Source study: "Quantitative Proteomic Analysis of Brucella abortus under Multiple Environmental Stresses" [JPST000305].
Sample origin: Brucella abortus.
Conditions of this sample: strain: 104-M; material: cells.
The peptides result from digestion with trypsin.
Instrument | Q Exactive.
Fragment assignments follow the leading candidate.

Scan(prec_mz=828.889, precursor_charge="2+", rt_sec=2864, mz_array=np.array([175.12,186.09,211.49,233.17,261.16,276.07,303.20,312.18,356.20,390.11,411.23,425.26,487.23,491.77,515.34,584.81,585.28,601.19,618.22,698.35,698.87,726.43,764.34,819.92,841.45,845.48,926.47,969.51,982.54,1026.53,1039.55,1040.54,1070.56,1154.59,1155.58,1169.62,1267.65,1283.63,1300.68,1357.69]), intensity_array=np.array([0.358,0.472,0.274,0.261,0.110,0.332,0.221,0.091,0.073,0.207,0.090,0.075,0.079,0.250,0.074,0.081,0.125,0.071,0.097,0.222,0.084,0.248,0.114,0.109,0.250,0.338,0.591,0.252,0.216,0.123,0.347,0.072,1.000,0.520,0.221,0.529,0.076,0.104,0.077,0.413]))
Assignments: y1 175.12; b2 276.07; b3 390.11; y5 585.28; b5-NH3 601.19; b5 618.22; y6 698.35; y8 926.47; y9 1039.55; y10 1154.59; y11 1267.65
Proposed peptide: DC[Carbamidomethyl]NLDIVELGHSER - confident, 99%
Modifications: carbamidomethylation on C2
Elemental formula: C67H109N21O26S
Matched intensity: 32%
Cleavages seen: 8 of 13
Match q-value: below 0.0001
From protein: L-erythrulose-1-phosphate isomerase (eryH, P0C119)
Protein's organism: Brucella abortus
Order taken from the database: D1-C2, V7-E8, G10-E13